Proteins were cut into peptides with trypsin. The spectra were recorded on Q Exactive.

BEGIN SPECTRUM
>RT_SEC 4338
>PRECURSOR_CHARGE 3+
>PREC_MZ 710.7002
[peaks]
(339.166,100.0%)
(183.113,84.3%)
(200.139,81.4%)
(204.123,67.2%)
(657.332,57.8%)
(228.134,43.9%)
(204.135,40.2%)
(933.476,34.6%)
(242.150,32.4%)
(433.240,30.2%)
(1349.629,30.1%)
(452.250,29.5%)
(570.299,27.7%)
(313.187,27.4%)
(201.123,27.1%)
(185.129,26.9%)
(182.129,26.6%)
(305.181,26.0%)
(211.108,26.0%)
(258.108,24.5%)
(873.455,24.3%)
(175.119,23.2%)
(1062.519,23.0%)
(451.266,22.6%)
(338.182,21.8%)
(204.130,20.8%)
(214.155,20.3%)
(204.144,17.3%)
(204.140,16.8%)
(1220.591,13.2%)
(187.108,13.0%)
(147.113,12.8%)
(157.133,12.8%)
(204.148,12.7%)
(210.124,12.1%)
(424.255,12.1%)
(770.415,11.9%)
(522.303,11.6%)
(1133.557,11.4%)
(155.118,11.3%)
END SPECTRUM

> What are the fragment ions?
147.113 (y1 +K), 204.135 (y2 +G), 305.181 (y3 +T), 433.240 (y5 +GA), 570.299 (y6 +H), 657.332 (y7 +S), 770.415 (y8 +L), 933.476 (y9 +Y), 1062.519 (y10 +E), 1133.557 (y11 +A), 1220.591 (y12 +S), 1349.629 (y13 +E), 228.134 (b2 +QV), 187.108 (y2-NH3), 210.124 (b2-H2O), 211.108 (b2-NH3), 338.182 (b3-H2O), 339.166 (b3-NH3), 451.266 (b4-H2O), 452.250 (b4-NH3), 522.303 (b5-H2O), 200.139 (a2), 157.133 (internal IA-CO), 183.113 (internal LS-H2O), 185.129 (internal IA), 201.123 (internal LS), 214.155 (internal QI-CO), 242.150 (internal QI), 258.108 (internal QE), 313.187 (internal QIA)

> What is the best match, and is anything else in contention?
QVQIALQESAEYLSHGATGK (prob. 0.99)

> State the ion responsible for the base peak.
The ion at m/z 339.166 is b3-NH3, corresponding to the first 3 residues (QVQ), charge 1+ after loss of ammonia.

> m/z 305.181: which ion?
What appears at m/z 305.181 is y3, namely the last 3 residues (TGK), charge 1+.

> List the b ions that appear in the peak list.
b2.